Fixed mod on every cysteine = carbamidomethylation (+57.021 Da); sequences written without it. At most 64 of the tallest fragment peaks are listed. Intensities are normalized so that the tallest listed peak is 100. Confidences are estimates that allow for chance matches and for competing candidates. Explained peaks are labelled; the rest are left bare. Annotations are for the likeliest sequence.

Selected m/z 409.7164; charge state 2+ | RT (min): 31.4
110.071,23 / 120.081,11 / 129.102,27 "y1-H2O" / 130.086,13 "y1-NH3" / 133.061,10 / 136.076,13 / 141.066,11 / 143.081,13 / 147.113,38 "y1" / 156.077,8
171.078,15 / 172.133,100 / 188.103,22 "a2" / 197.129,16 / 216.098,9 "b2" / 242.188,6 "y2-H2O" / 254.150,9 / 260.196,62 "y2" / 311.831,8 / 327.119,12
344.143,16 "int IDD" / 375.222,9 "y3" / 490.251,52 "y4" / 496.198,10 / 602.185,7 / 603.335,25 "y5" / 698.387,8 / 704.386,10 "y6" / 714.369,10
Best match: NTIDDLK
How sure: 0.99
Mods: none
Theoretical neutral mass: 817.4181 Da
Explained intensity: 51%
Bond coverage: 6 of 6
From protein: Keratin, type I cytoskeletal 9 (KRT9, P35527)
Species: Homo sapiens
Precursor neutral mass: 817.418 Da
Specificity: one end was not made by the enzyme

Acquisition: The analysed material came from Homo sapiens. Sample details: material: laser-microdissected kidney biopsy tissue (FFPE); clinical group: idiopathic nephrotic syndrome. Digested with trypsin. The instrument was Orbitrap Exploris 480, and the fragmentation method was HCD.